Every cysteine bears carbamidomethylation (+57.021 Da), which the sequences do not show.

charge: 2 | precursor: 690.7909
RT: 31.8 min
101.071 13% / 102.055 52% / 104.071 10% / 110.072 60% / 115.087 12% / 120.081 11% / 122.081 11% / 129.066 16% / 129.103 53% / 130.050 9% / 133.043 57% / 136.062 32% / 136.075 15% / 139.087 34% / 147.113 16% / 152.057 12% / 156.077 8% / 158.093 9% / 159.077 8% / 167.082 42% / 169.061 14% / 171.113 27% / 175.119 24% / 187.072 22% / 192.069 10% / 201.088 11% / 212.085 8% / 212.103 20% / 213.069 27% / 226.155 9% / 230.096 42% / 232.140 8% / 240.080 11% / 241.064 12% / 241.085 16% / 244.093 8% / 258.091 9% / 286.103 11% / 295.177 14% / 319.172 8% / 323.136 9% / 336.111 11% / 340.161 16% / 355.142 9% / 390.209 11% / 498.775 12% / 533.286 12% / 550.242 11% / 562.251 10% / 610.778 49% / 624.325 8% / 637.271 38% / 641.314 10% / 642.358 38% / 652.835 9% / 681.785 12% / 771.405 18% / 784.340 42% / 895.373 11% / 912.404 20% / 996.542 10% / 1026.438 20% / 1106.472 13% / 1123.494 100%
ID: CPPNQFSCASGR (0.99)
Mods: only the fixed ones; Formula: C55H85N19O19S2; Calculated mass: 1379.5711 Da; Precursor mass error: -2.8 ppm; Matched intensity: 45%; Bond coverage: 11 of 11; Protein: Prolow-density lipoprotein receptor-related protein 1 (LRP1, Q07954); Position in protein: 936-947; Observed mass: 1379.567 Da; Stretches of unproven order: none
Annotation: 101.071 = Imm-Q, 120.081 = Imm-F, 133.043 = a1, 158.093 = y1-NH3, 159.077 = AS internal, 175.119 = y1, 212.103 = PN internal, 230.096 = a2, 232.140 = y2, 240.080 = b2-H2O, 258.091 = b2, 319.172 = y3, 340.161 = PNQ internal, 355.142 = b3, 390.209 = y4, 550.242 = y5, 562.251 = y10++, 610.778 = y11++, 637.271 = y6, 681.785 = p-H2O++, 784.340 = y7, 895.373 = y8-NH3, 912.404 = y8, 1026.438 = y9, 1106.472 = y10-NH3, 1123.494 = y10

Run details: Material from Homo sapiens was analysed. Experimental condition: material: primary macrophages; treatment: uninfected; time: 6 h; extract: phosphopeptide enrichment (iron affinity); method: Q Exactive positive DDA top10 HCD, 110 min gradient. Tandem mass spectra were obtained by HCD.